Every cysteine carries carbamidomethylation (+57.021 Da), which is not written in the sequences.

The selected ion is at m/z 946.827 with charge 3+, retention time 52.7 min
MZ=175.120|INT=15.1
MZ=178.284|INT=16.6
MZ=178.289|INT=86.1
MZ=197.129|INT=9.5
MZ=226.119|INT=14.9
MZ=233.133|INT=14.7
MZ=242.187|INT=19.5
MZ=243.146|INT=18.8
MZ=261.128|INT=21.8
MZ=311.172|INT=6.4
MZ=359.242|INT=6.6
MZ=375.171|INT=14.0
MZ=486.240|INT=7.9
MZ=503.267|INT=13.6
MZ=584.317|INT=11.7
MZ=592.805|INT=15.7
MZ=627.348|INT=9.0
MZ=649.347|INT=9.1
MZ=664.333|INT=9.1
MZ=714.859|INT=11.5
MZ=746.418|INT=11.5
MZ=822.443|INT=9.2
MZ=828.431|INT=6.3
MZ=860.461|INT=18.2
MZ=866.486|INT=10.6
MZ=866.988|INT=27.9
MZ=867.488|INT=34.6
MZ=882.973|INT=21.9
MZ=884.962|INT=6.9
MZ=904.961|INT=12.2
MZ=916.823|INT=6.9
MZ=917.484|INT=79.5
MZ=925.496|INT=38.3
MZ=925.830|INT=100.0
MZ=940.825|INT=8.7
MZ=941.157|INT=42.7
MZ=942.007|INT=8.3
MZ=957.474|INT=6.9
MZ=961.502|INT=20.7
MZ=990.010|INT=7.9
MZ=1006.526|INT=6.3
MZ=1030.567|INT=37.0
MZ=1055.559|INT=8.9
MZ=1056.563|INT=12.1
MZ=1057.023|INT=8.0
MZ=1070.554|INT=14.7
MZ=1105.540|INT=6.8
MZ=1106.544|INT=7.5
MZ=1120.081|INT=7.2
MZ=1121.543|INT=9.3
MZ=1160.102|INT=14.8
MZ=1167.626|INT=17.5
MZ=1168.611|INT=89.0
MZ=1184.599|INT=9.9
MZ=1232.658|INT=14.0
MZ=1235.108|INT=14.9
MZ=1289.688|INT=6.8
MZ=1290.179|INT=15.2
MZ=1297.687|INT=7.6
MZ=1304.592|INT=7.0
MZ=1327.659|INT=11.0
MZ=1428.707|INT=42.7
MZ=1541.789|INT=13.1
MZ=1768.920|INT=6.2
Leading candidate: M[Oxidation]LNKPVEELNIITCHLGNGGSVSAIR
Match probability: 99%
Mods: oxidation on M1 | Elemental formula: C120H204N36O39S2 | Backbone bonds with an ion: 18 of 25 | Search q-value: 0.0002 | Precursor neutral mass: 2837.459 Da | Residues the ladder does not order: M1-L2, V6-E7, G19-S23, A24-I25
Interpreted peaks:
MZ=175.120|INT=15.1 = y(1)
MZ=178.284|INT=16.6 = ?
MZ=178.289|INT=86.1 = ?
MZ=197.129|INT=9.5 = b(2)-CH4SO
MZ=226.119|INT=14.9 = ?
MZ=233.133|INT=14.7 = a(2)
MZ=242.187|INT=19.5 = ?
MZ=243.146|INT=18.8 = int. NK
MZ=261.128|INT=21.8 = b(2)
MZ=311.172|INT=6.4 = b(3)-CH4SO
MZ=359.242|INT=6.6 = y(3)
MZ=375.171|INT=14.0 = b(3)
MZ=486.240|INT=7.9 = b(4)-NH3
MZ=503.267|INT=13.6 = b(4)
MZ=584.317|INT=11.7 = y(12)++
MZ=592.805|INT=15.7 = b(10)++
MZ=627.348|INT=9.0 = ?
MZ=649.347|INT=9.1 = b(11)++
MZ=664.333|INT=9.1 = y(13)++
MZ=714.859|INT=11.5 = y(14)++
MZ=746.418|INT=11.5 = y(8)
MZ=822.443|INT=9.2 = ?
MZ=828.431|INT=6.3 = b(7)
MZ=860.461|INT=18.2 = y(9)
MZ=866.486|INT=10.6 = ?
MZ=866.988|INT=27.9 = ?
MZ=867.488|INT=34.6 = ?
MZ=882.973|INT=21.9 = ?
MZ=884.962|INT=6.9 = y(17)++
MZ=904.961|INT=12.2 = b(15)++
MZ=916.823|INT=6.9 = ?
MZ=917.484|INT=79.5 = y(10)
MZ=925.496|INT=38.3 = precursor-CH4SO+++
MZ=925.830|INT=100.0 = precursor-CH4SO+++ isotope
MZ=940.825|INT=8.7 = precursor-H2O+++
MZ=941.157|INT=42.7 = precursor-NH3+++
MZ=942.007|INT=8.3 = ?
MZ=957.474|INT=6.9 = b(8)
MZ=961.502|INT=20.7 = b(16)++
MZ=990.010|INT=7.9 = b(17)++
MZ=1006.526|INT=6.3 = ?
MZ=1030.567|INT=37.0 = y(11)
MZ=1055.559|INT=8.9 = ?
MZ=1056.563|INT=12.1 = ?
MZ=1057.023|INT=8.0 = ?
MZ=1070.554|INT=14.7 = b(9)
MZ=1105.540|INT=6.8 = ?
MZ=1106.544|INT=7.5 = ?
MZ=1120.081|INT=7.2 = y(21)++
MZ=1121.543|INT=9.3 = ?
MZ=1160.102|INT=14.8 = y(22)-NH3++
MZ=1167.626|INT=17.5 = y(12)
MZ=1168.611|INT=89.0 = y(22)++
MZ=1184.599|INT=9.9 = b(10)
MZ=1232.658|INT=14.0 = y(23)++
MZ=1235.108|INT=14.9 = ?
MZ=1289.688|INT=6.8 = y(24)++
MZ=1290.179|INT=15.2 = y(24)++ isotope
MZ=1297.687|INT=7.6 = b(11)
MZ=1304.592|INT=7.0 = ?
MZ=1327.659|INT=11.0 = y(13)
MZ=1428.707|INT=42.7 = y(14)
MZ=1541.789|INT=13.1 = y(15)
MZ=1768.920|INT=6.2 = y(17)

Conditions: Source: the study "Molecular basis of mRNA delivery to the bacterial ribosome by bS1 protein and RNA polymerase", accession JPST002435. Sample source (organism): Escherichia coli. Sample details: fraction: peptide SEC fraction 7. Digestion enzyme: trypsin. Spectra from Orbitrap Fusion Lumos, fragmentation method HCD.